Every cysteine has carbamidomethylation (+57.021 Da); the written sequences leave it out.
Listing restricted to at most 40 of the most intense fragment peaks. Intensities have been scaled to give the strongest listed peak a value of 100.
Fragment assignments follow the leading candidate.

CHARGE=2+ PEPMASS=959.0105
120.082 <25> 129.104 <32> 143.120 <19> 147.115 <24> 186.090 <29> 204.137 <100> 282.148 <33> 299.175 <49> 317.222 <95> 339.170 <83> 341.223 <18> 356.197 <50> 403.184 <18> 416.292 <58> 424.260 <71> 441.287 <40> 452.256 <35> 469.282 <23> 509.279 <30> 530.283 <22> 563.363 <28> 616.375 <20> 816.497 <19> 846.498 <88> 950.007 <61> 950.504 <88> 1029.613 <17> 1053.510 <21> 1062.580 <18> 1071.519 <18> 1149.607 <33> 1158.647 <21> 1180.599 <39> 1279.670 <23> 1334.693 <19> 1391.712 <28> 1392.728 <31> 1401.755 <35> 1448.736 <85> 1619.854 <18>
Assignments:
* 147.115 = y1 +K
* 204.137 = y2 +G
* 317.222 = y3 +I
* 416.292 = y4 +V
* 563.363 = y5 +F
* 846.498 = y7 +PW
* 1062.580 = y9 +SE
* 1149.607 = y10 +S
* 1334.693 = y13 +GGA
* 1391.712 = y14 +G
* 1448.736 = y15 +G
* 186.090 = b2 +QG
* 299.175 = b3 +L
* 356.197 = b4 +G
* 469.282 = b5 +I
* 1071.519 = b13
* 129.104 = y1-H2O
* 282.148 = b3-NH3
* 339.170 = b4-NH3
* 452.256 = b5-NH3
* 509.279 = b6-NH3
* 1053.510 = b13-H2O
* 441.287 = a5
* 950.007 = parent-H2O²⁺
* 950.504 = parent-NH3²⁺
* 341.223 = int GLGI
* 530.283 = int PWFV
* 120.082 = Imm-F
Candidate sequences:
- QGLGIGGGGASSEPWFVIGK, probability 99%
PTMs: none; Elemental formula: C87H133N23O26; Precursor mass error: +14.2 ppm; Intensity explained: 79%; Cleavages seen: 14 of 19; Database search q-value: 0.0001; Residues whose order the peaks leave open: Q1-G2, G8-A10, S12-E13, P14-W15
Likely co-fragmented peptide: VSSEIGWENVTVLNELK/2 at m/z 959.02, with y5 616.375, y7 816.497, y9 1029.613, y10 1158.647, y12 1401.755

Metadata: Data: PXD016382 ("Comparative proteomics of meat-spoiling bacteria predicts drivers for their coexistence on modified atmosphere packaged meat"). The sample: material: bacterial cells; medium: meat simulation medium; time: exponential growth phase. Digestion: trypsin. Acquisition: HCD on Q Exactive HF-X.